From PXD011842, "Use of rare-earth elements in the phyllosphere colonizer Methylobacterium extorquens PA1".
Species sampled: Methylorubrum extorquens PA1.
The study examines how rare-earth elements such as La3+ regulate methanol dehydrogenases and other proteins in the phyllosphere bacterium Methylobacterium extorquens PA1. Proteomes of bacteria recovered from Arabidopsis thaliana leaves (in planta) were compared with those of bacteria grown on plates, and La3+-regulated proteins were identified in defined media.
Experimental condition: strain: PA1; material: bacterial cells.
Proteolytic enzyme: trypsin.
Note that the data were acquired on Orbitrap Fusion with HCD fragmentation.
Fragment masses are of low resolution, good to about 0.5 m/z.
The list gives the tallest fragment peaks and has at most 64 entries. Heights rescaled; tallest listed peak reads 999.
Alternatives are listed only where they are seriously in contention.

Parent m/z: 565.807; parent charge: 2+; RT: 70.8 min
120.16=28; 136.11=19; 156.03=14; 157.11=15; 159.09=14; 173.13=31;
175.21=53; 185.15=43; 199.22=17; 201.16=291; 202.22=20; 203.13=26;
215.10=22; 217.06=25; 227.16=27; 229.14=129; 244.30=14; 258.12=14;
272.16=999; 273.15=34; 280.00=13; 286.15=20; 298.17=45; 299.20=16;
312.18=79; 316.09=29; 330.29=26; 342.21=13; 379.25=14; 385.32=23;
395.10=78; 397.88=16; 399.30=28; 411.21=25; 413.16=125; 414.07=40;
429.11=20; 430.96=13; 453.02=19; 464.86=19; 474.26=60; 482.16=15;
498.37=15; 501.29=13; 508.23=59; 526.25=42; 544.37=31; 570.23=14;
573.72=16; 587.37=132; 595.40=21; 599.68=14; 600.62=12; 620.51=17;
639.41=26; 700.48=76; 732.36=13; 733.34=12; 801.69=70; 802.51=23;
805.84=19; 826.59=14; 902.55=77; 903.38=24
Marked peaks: y1 +R = 175.21; y2 +P = 272.16; y4 +SD = 474.26; y5 +L = 587.37; y6 +L = 700.48; y8 +TT = 902.55; b2 +DI = 229.14; b3 +T = 330.29; b5 +TL = 544.37; b3-H2O = 312.18; b4-H2O = 413.16; b5-H2O = 526.25; b6-H2O = 639.41; a2 = 201.16; b4-H2O iso1 = 414.07; y8 iso1 = 903.38
Peptide matches: {"DITTLLSDPR": "99%"}
Modified residues: none; Formula: C48H83N13O18; Calculated monoisotopic mass: 1129.5979 Da; Bonds covered: 7 of 9; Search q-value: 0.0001; From protein: Adenine phosphoribosyltransferase (apt, A9W0A8); Taxon: Methylorubrum extorquens; Residues whose order the peaks leave open: D1-I2, S7-D8